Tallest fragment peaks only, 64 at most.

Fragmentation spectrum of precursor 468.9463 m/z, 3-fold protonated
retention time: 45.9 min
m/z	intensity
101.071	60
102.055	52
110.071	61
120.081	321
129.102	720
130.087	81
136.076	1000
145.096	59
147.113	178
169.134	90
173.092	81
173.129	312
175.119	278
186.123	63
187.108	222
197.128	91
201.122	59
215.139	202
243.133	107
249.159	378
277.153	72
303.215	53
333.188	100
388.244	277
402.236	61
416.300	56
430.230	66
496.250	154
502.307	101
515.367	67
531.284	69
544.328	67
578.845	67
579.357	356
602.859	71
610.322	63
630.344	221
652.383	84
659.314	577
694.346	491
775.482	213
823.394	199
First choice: SIKSDVPVYLKR
Assignment confidence: 0.99
PTMs: none; Molecular formula: C64H109N17O18; Theoretical neutral mass: 1403.8136 Da; Explained intensity: 39%; Backbone bonds with an ion: 7 of 11; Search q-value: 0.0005
Annotated peaks: 175.119 y1+ +R | 303.215 y2+ +K | 416.300 y3+ +L | 579.357 y4+ +Y | 775.482 y6+ +PV | 388.244 y6++ | 602.859 y10++ | 402.236 y10+++ | 201.122 b2+ +SI | 531.284 b5+ +KSD | 630.344 b6+ +V | 173.129 a2+ | 430.230 internal KSDV | 136.076 immonium Y

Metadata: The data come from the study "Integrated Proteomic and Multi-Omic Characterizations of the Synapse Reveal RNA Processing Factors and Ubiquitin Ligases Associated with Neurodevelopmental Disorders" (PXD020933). The study covers Homo sapiens and Mus musculus. Conditions of this sample: material: fetal cortex; time: third trimester; extract: postsynaptic density fraction. The protease here was trypsin. The measurements used Q Exactive as the mass spectrometer and HCD for fragmentation.